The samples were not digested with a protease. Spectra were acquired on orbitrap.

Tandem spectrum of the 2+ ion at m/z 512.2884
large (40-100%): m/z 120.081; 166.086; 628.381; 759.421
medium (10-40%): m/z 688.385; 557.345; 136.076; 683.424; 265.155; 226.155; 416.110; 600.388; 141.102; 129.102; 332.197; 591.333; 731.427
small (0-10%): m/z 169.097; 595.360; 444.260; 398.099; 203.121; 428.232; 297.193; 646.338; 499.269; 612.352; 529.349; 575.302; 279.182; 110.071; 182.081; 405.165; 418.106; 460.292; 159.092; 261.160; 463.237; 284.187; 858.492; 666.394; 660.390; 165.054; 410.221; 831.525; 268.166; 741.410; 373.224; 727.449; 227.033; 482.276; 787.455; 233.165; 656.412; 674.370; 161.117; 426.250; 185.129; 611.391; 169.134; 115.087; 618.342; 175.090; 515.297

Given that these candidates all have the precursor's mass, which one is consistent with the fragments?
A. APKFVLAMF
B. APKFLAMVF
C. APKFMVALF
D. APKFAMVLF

The answer is B.

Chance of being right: 0.99
Labelled peaks:
y1	166.086
y2	265.155
b2	169.097
b3	297.193
b4	444.260
b5	557.345
b6	628.381
b7	759.421
b8	858.492
b3-H2O	279.182
b4-H2O	426.250
b7-H2O	741.410
a2	141.102
a5	529.349
a6	600.388
a7	731.427
internal LA	185.129
internal PK	226.155
internal FL-CO	233.165
internal FL	261.160
internal FLA	332.197
internal PKF	373.224
internal KFLA	460.292
internal FLAM	463.237
internal PKFLAM	688.385
imm F	120.081